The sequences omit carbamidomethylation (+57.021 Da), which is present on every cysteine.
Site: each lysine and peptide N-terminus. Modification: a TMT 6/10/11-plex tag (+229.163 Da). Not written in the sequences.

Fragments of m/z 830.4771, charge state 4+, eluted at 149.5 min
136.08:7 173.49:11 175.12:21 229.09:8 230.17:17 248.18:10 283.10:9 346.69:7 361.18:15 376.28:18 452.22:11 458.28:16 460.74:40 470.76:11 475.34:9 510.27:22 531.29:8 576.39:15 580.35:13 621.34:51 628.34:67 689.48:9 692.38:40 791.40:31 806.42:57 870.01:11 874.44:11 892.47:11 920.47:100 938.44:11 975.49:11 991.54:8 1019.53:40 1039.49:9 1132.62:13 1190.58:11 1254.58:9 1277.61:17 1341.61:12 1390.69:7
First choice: AGKDIRPSDIVQISSTPTSSMLTVK
Estimated confidence: tentative, 60%
Observed mass: 3317.879 Da
Identified fragments:
ion	m/z
tag ion	230.17
y1	376.28
y2	475.34
y3	576.39
b12+++	580.35
y4	689.48
b12++	870.01

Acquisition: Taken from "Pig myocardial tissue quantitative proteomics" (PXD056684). Sample from Sus scrofa domesticus. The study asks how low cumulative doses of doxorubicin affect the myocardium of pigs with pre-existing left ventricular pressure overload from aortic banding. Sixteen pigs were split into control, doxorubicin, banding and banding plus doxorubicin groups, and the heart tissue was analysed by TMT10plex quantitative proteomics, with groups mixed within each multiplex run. Recorded for this sample: strain: Large White; material: myocardial tissue. Protease for the digest: trypsin. Run on Orbitrap Fusion, fragmented with HCD.